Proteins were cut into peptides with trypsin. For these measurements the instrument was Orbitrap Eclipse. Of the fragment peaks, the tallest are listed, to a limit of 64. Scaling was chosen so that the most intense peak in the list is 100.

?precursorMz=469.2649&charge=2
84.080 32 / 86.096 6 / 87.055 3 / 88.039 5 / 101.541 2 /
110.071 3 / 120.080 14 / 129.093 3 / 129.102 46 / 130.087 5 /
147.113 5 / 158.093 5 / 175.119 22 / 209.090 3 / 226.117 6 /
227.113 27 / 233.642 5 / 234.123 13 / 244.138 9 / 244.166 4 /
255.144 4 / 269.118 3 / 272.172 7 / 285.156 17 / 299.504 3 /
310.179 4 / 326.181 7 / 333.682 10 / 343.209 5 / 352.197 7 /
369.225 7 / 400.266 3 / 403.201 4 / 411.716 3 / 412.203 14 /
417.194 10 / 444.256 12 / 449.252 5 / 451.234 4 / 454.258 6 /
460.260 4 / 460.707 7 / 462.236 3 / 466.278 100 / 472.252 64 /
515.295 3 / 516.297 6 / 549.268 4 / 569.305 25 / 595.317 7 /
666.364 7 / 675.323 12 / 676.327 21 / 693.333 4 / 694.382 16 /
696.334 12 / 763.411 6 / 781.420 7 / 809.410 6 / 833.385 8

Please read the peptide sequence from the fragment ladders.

From precursor m/z 469.2649 and charge 2+, the neutral mass comes to 936.515 Da.

y ladder, read from the C-terminal end, beginning with water plus a proton (19.018):
y1 175.119: +156.101 = R
y2 272.172: +97.053 = P
y3 369.225: +97.053 = P
y4 466.278: +97.053 = P
y5 595.317: +129.039 = E
y6 694.382: +99.065 = V
Difference between MH+ and the last y ion: 243.14 = perhaps D + K, or R + S (order unknown)

b series from the N-terminal end, starting value H+ (1.007):
b2 244.138: +243.131 = perhaps D + K, or R + S (order unknown)
b3 343.209: +99.071 = V
b4 472.252: +129.043 = E
b5 569.305: +97.053 = P
b6 666.364: +97.059 = P
b7 763.411: +97.047 = P
Mass difference, last b ion to MH+ minus H2O: 156.10 = R

The steps fix [243.131 Da]VEPPPR, where a mass stands for residues that they leave open.

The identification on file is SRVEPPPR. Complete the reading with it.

SR weighs 243.133, for the gap of 243.131.
Total: 936.514 Da calculated, 936.515 Da from the precursor.

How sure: 0.99
Assignments: y1-NH3 158.093, y1 175.119, b2-NH3 227.113, y4++ 233.642, b2 244.138, y2-NH3 255.144, y2 272.172, b5++ 285.156, b3-NH3 326.181, b6++ 333.682, b3 343.209, y3-NH3 352.197, y3 369.225, a4 444.256, y4-NH3 449.252, parent-H2O++ 460.260, y4 466.278, b4 472.252, b5 569.305, y5 595.317, b6 666.364, y6 694.382, b7 763.411